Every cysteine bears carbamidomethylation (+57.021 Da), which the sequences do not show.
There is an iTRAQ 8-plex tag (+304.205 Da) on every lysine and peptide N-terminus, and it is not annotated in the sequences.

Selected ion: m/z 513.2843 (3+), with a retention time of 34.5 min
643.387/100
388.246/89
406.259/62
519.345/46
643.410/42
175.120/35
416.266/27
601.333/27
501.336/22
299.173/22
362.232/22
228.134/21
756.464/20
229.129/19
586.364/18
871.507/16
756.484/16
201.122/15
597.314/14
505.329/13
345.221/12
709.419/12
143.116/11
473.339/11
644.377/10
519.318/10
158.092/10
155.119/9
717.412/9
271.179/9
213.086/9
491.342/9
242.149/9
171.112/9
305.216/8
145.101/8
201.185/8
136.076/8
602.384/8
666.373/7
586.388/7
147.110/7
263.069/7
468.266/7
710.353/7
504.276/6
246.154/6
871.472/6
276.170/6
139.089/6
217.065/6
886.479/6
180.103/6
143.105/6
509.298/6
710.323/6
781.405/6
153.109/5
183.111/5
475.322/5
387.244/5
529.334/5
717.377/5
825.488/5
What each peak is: 158.092 y1-NH3, 175.120 y1, 276.170 y2, 305.216 intact tag, 406.259 b1, 504.276 y4, 505.329 b2, 601.333 y5, 709.419 b4, 886.479 y8
Rank 1: TVFGVEPDLTR
Estimated confidence: 99%
Mods: only the fixed ones; Theoretical neutral mass: 1536.8455 Da; Mass error: -9.3 ppm; Backbone bonds with an ion: 8 of 10; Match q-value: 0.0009; Source protein: Cytosolic non-specific dipeptidase (CNDP2, A0ABI7X4T6); Residues: 403-413; Order not fixed by the main ion series: V5-E6, D8-L9

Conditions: Organism(s): Felis catus. Sample details: time: 7 days post-infection. For digestion, trypsin was used. MS instrument: TripleTOF 5600.